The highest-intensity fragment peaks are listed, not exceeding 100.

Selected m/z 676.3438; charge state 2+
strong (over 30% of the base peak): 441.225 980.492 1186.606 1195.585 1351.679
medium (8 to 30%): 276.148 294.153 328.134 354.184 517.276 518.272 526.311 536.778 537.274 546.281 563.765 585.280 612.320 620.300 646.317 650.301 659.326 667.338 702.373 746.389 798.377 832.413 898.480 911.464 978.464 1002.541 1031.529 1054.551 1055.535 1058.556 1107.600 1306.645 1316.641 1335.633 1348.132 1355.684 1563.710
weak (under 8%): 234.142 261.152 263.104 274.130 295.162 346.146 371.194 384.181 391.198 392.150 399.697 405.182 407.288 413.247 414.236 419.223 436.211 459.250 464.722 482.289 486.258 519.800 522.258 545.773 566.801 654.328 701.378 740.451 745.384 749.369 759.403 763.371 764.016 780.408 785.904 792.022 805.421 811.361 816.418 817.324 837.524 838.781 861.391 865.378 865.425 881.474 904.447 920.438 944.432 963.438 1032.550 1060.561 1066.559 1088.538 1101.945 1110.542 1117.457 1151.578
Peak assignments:
y4: 537.274
y6 +FN: 798.377
y6++: 399.697
y7 +I: 911.464
y9 +HF: 1195.585
b3 +GVH: 294.153
b4 +F: 441.225
b6 +IF: 701.378
b9++ +NKE: 536.778
b10 +N: 1186.606
y2-NH3: 263.104
y3-NH3: 392.150
b3-H2O: 276.148
b9-H2O: 1054.551
b9-NH3: 1055.535
b10-NH3++: 585.280
precursor-H2O++: 667.338
precursor: 1351.679
Shortlist:
* GVHFIFNKENF, 99%
Modifications: none
Formula: C65H90N16O16
Mass error: +0.7 ppm
Intensity explained: 38%
Cleavages seen: 8 of 10
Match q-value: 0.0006
Protein match: NADPH oxidase 2 (CYBB, P04839)
Location: 560-570
Measured neutral mass: 1350.673 Da
Probable second peptide in the scan: ELQFSVEDINR/2 at m/z 675.34, with b3 371.194, y4 517.276, y5 646.317, y6 745.384, y7 832.413

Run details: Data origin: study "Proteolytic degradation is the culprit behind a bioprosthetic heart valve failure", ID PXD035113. Organism: Homo sapiens. Protease for the digest: trypsin. Measurements were performed with maXis as the instrument.